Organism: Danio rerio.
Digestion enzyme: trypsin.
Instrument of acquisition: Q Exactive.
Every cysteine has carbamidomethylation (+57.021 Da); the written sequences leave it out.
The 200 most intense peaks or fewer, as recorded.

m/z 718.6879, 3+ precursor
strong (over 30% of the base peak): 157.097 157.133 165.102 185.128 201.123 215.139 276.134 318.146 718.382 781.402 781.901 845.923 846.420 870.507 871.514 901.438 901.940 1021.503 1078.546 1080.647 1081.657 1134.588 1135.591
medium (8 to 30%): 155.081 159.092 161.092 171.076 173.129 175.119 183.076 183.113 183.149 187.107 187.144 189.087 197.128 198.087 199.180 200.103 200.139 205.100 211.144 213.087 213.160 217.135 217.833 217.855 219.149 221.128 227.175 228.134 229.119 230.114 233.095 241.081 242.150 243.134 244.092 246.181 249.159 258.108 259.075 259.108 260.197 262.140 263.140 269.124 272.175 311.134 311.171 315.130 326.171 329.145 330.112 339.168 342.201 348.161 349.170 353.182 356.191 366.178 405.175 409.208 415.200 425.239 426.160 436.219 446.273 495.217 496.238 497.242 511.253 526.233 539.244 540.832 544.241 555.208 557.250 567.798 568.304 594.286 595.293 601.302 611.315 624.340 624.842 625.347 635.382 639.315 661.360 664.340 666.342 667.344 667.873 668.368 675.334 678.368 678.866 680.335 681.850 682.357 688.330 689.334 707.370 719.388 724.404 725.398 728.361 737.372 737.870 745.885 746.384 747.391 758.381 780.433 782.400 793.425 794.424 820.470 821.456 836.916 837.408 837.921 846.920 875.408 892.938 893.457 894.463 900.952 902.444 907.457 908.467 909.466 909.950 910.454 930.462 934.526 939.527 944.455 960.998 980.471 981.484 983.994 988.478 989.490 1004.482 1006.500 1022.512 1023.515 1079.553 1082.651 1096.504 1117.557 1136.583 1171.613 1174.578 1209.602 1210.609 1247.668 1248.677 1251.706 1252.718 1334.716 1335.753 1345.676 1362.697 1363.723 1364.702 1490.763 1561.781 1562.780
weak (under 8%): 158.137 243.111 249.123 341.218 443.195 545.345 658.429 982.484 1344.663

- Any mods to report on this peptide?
  None to report.

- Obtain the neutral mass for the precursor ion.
  Subtract 1.00728 from the m/z and multiply the result by 3: 2153.042 Da.

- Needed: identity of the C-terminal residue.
  Lysine, written K.

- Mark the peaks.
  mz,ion
1021.503,y8
1134.588,y9
845.923,y14^2+
1135.591,y9 13C
901.438,y15-17^2+
901.940,y15-17^2+ 13C
781.402,y13^2+
846.420,y14^2+ 13C
781.901,y13^2+ 13C
318.146,b3-18
262.140,y2
1362.697,y11
907.457,y7
1022.512,y8 13C
681.850,y11^2+
189.087,b2
1247.668,y10
409.208,y3
846.920,y14^2+ 13C2
902.444,y15-17^2+ 13C2
1117.557,y9-17
793.425,y6
745.885,y12^2+
315.130,int. AQD
1004.482,b17^2+
910.454,y15^2+ 13C
682.357,y11^2+ 13C
782.400,y13^2+ 13C2
171.076,b2-18
837.408,y14-17^2+
161.092,a2
680.335,y5
329.145,int. QEA
567.798,y9^2+
1345.676,y11-17
1248.677,y10 13C
311.134,int. QEA-18
624.340,y10^2+
737.372,y12-17^2+
746.384,y12^2+ 13C
737.870,y12-17^2+ 13C
836.916,y14-18^2+
405.175,int. FQE
908.467,y7 13C
1562.780,y13 13C
568.304,y9^2+ 13C
909.950,y15^2+
1023.515,y8 13C2
511.253,y8^2+
625.347,y10^2+ 13C2
900.952,y15-18^2+
1490.763,y12
794.424,y6 13C
1561.781,y13
909.466,y7 13C2
624.842,y10^2+ 13C
342.201,int. DIL
341.218,int. ILN

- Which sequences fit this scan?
  STFQEAQDILNNLRDFDK
Estimated confidence: 0.99
Lower-ranked matches: none in contention
Probable second peptide in the scan: AIGNPLPDIVWLK [z=2] - b2 185.128, b3 242.150, y2 260.197, b4 356.191, y3 446.273, y4 545.345, y5 658.429, y7 870.507, y9 1080.647, y11 1251.706